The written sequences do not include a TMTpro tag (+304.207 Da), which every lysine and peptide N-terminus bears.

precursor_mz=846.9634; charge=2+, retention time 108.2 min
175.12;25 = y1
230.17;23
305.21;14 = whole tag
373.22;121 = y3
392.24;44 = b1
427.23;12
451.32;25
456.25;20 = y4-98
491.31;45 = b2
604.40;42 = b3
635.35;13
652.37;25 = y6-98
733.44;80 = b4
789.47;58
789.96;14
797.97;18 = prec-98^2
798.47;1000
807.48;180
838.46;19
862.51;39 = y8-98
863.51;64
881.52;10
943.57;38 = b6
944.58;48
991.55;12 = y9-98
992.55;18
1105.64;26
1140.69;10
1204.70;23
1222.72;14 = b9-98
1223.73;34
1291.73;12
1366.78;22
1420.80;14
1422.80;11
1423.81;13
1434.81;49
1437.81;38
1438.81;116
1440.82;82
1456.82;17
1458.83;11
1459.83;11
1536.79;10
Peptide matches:
1. SVIEPLPVT[Phospho]PTR | 98%
Modified residues: phosphorylation on T9 | Formula: C67[13C]7H127N16[15N]2O24P | Precursor mass error: -3.6 ppm | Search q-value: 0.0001 | Measured neutral mass: 1691.912 Da | Residues whose order the peaks leave open: P5-L6, P7-T9, P10-T11

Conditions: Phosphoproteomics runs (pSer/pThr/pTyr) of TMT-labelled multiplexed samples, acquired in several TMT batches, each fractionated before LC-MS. Experimental condition: fraction: 7. Proteins were subjected to digestion with trypsin. Fragmented using HCD.